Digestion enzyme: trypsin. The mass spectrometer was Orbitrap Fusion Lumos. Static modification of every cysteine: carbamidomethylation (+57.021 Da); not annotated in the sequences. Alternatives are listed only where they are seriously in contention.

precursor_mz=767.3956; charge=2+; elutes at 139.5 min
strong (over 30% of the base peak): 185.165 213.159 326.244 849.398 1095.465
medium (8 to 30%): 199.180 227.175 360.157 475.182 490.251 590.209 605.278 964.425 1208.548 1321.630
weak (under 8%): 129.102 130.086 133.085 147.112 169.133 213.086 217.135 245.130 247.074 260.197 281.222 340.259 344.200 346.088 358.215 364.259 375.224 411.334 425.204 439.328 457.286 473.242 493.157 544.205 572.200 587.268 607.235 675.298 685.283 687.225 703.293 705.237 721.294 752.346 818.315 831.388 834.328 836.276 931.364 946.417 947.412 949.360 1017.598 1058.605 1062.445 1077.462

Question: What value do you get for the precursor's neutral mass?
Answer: Applying (m/z − 1.00728) × 2 yields 1532.777 Da.

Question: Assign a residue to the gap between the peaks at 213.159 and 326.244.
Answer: The gap comes to 113.085. The residue that fits is leucine or isoleucine (L/I), residue mass 113.084.

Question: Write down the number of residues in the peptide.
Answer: Residue count: 13.

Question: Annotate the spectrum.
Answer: 147.11 (y1+), 260.20 (y2+), 375.22 (y3+), 490.25 (y4+), 605.28 (y5+), 752.35 (y6+), 849.40 (y7+), 425.20 (y7++), 964.43 (y8+), 1095.47 (y9+), 1208.55 (y10+), 1321.63 (y11+), 213.16 (b2+), 326.24 (b3+), 439.33 (b4+), 129.10 (y1-H2O+), 130.09 (y1-NH3+), 587.27 (y5-H2O+), 831.39 (y7-H2O+), 946.42 (y8-H2O+), 1077.46 (y9-H2O+), 185.17 (a2+), 411.33 (a4+), 199.18 (internal II-CO), 213.09 (internal DP), 217.14 (internal LM-CO), 227.18 (internal II), 245.13 (internal LM), 247.07 (internal MD), 340.26 (internal IIL), 346.09 (internal DDD), 358.22 (internal ILM), 360.16 (internal LMD), 473.24 (internal ILMD), 475.18 (internal DPFD), 493.16 (internal FDDD), 590.21 (internal PFDDD), 703.29 (internal PFDDDL), 947.41 (y8-H2O+ isotope)

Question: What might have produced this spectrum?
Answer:
1. VIILMDPFDDDLK [0.99]

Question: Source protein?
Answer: Long-chain-fatty-acid--CoA ligase 5 (ACSL5, Q9ULC5), residues 208 to 220.

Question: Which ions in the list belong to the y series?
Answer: y1, y2, y3, y4, y5, y6, y7, y8, y9, y10 and y11.

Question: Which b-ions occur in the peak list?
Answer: b2, b3 and b4.

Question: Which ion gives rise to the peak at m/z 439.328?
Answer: What appears at m/z 439.328 is b4+, namely the first 4 residues (VIIL), charge 1+.